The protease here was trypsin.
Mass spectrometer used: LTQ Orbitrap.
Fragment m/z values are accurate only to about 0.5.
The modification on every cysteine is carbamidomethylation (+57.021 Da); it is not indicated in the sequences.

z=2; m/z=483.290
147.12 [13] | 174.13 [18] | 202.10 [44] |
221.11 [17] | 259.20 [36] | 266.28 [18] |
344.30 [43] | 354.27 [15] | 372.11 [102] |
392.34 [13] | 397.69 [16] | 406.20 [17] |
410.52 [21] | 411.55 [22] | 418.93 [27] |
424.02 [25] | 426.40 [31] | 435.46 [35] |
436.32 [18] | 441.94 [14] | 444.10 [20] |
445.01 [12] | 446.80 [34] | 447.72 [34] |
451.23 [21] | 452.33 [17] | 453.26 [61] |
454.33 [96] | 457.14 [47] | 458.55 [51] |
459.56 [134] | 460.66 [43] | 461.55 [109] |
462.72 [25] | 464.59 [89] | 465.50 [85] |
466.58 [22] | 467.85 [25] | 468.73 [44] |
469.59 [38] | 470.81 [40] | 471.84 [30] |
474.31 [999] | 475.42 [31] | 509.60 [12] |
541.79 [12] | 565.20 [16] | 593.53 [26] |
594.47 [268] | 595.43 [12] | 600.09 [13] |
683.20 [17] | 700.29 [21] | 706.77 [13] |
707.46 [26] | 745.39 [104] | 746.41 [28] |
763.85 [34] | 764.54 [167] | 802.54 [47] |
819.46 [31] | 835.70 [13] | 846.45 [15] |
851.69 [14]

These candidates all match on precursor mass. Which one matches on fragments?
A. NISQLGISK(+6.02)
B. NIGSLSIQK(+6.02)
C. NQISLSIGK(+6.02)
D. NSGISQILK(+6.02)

D - NSGISQILK(+6.02). b and y ions with a match: 3 for A, 4 for B, 3 for C and 12 for D.

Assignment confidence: 0.98
Labelled peaks:
b2: 202.10
b3: 259.20
y2: 266.28
b4: 372.11
y8^2: 426.40
p-H2O^2: 474.31
y5: 594.47
y5 M+1: 595.43
b7: 700.29
y6: 707.46
y7: 764.54